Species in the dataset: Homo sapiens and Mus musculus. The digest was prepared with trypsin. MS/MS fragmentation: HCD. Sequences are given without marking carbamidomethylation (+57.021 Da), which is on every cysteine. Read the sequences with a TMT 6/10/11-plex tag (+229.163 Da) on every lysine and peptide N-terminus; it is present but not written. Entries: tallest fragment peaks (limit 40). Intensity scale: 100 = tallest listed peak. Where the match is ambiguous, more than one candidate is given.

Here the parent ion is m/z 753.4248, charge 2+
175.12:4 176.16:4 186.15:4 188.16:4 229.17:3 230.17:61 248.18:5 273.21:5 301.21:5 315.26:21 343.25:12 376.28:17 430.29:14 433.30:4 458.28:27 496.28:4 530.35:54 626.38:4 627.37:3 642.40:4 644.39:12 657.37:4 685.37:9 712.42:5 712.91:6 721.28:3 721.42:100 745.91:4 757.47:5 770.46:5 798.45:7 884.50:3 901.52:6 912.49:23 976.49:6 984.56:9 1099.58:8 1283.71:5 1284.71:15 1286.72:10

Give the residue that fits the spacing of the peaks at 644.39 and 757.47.
Taking the difference yields 113.08, in agreement with leucine or isoleucine (L/I), residue mass 113.08.

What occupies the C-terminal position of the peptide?
K, that is, lysine.

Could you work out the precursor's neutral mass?
1504.835 Da, calculated as (m/z − 1.00728) × 2.

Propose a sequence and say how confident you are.
IDM[+15.9949]GSLNPGK, confident, 99%

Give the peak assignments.
- whole tag, 230.17
- a1, 315.26
- b1, 343.25
- y1, 376.28
- a2, 430.29
- y2, 433.30
- b2, 458.28
- y3, 530.35
- y4-H2O, 626.38
- y4-NH3, 627.37
- y4, 644.39
- b5-CH4SO, 685.37
- precursor-CH4SO^2+, 721.42
- y5, 757.47
- b6-CH4SO, 798.45
- y7-NH3, 884.50
- y7, 901.52
- b7-CH4SO, 912.49
- b7, 976.49
- y8-CH4SO, 984.56

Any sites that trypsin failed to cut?
None.